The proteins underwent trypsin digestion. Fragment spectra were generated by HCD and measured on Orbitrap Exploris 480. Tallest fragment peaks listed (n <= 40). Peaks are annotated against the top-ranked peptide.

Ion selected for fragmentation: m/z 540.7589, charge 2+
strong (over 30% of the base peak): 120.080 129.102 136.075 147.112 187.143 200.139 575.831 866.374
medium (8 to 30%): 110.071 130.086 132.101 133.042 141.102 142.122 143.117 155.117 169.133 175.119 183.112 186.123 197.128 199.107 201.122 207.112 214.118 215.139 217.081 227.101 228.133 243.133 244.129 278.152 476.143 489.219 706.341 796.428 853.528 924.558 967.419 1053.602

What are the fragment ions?
129.102 (y_1-H2O), 130.086 (y_1-NH3), 133.042 (imm. C(cam)), 147.112 (y_1), 187.143 (a_2), 197.128 (b_2-H2O), 215.139 (b_2), 278.152 (y_2), 476.143 (int. C(cam)DEA), 706.341 (y_6), 866.374 (y_7), 967.419 (y_8)

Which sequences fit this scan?
LTC(cam)DEAIMK, probability 99%

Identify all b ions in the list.
b2.

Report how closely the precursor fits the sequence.
Theoretical m/z = 540.7568, thus error = +3.8 ppm.

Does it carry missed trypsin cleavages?
Zero.